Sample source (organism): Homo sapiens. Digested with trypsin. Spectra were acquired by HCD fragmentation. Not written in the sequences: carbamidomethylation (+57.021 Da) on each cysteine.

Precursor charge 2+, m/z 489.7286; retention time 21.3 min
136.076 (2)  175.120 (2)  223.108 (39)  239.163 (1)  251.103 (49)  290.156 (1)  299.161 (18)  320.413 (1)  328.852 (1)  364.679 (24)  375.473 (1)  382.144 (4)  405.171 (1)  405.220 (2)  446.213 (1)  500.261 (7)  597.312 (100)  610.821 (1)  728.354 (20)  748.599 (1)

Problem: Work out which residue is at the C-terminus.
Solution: The residue is arginine (R).

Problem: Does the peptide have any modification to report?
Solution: No, there is none to report.

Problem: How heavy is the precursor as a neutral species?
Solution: 977.443 Da, from (m/z − 1.00728) × 2.

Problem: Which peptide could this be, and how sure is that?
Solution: {"SYMPSTHR": 0.99}

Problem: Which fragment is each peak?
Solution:
175.12 y(1)
500.26 y(4)
597.31 y(5)
299.16 y(5)++
728.35 y(6)
364.68 y(6)++
446.21 y(7)++
251.10 b(2)
382.14 b(3)
290.16 y(5)-H2O++
223.11 a(2)
136.08 immonium Y

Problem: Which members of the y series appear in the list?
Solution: y1, y4, y5, y6 and y7.

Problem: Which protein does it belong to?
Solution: V(D)J recombination-activating protein 2 (RAG2, P55895), residues 160 to 167.